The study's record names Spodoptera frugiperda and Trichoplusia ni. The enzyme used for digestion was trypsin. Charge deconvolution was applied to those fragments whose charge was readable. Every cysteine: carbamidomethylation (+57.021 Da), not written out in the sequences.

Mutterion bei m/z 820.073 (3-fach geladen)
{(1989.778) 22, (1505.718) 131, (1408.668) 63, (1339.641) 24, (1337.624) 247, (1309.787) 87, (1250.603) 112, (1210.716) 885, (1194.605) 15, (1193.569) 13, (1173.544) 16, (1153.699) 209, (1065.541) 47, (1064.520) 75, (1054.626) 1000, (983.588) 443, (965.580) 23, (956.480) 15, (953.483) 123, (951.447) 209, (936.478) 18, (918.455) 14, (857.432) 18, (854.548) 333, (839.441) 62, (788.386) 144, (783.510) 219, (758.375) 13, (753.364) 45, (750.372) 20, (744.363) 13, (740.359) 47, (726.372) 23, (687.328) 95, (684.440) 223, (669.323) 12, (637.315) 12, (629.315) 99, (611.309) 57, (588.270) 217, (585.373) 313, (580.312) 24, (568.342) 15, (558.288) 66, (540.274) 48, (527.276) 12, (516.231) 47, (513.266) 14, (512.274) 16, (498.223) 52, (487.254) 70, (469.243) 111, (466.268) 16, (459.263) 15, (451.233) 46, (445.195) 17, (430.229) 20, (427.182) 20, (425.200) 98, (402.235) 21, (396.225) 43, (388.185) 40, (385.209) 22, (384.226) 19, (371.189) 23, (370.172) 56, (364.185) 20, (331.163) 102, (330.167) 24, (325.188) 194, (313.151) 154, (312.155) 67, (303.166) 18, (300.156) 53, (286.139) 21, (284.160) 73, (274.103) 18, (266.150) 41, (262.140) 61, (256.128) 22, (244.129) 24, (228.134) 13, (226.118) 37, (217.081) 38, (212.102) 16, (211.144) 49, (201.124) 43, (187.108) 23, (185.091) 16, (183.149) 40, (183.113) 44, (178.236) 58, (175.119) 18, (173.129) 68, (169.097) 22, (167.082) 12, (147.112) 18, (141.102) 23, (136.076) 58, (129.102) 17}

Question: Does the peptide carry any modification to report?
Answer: No modification to report.

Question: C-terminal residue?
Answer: Lysine, symbol K.

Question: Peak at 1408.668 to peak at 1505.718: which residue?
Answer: Measured gap 97.050 versus residue mass 97.053: a match to proline (P).

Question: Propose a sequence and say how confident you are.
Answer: LSELDAPINPASGELYTVYYDK
How sure: firm, 98%

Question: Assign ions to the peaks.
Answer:
y1	147.112
y2	262.140
y3	425.200
y4	588.270
y5	687.328
y6	788.386
y7	951.447
y8	1064.520
y9	1193.569
y10	1250.603
y11	1337.624
y11^2	669.323
y12	1408.668
y13	1505.718
y13^2	753.364
b2	201.124
b3	330.167
b5	558.288
b6	629.315
b7	726.372
b8	839.441
b9	953.483
y1-H2O	129.102
y2-H2O	244.129
y13-H2O^2	744.363
b2-H2O	183.113
b3-H2O	312.155
b5-H2O	540.274
b6-H2O	611.309
b9-NH3	936.478
a2	173.129
internal PAS	256.128
internal SGE	274.103
internal LDA	300.156
internal PASG	313.151
internal PIN	325.188
internal YTV	364.185
internal NPAS	370.172
internal APIN	396.225
internal SELD	445.195
internal PINPAS	580.312
immonium Y	136.076